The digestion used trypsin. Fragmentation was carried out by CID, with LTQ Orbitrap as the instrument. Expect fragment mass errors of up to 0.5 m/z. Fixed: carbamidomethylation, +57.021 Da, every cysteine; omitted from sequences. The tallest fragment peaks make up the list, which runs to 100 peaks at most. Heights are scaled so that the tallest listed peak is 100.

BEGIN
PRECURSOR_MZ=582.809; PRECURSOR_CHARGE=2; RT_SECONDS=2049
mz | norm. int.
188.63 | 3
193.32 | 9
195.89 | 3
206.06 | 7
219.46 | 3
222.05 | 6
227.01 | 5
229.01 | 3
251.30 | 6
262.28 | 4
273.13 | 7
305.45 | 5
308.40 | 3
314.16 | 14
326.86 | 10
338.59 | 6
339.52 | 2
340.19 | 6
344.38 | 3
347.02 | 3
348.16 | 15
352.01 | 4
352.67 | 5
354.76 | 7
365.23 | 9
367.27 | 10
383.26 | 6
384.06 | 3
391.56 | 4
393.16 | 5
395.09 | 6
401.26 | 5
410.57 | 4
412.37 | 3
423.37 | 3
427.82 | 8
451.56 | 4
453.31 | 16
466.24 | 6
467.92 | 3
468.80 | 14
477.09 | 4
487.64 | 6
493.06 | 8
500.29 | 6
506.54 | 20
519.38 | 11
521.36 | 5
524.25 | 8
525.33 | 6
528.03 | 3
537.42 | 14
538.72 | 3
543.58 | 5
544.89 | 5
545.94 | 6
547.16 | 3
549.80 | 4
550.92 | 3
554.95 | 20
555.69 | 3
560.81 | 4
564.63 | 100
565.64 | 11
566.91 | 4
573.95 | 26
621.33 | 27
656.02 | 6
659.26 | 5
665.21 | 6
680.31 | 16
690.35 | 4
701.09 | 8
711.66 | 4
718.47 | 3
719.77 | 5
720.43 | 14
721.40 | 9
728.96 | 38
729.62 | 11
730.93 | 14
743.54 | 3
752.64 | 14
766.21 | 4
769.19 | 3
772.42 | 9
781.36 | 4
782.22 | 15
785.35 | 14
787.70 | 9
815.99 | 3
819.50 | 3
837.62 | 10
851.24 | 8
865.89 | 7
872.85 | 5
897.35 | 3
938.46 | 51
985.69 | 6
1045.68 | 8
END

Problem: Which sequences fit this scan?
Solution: LLSVMDPSFR
Confidence: very high, 98%

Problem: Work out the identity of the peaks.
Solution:
m/z 506.54: y4
m/z 621.33: y5 +D
m/z 851.24: y7 +VM
m/z 938.46: y8 +S
m/z 314.16: b3 +LLS
m/z 659.26: b6 +VMD
m/z 573.95: parent-H2O++

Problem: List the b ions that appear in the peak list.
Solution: b3 and b6.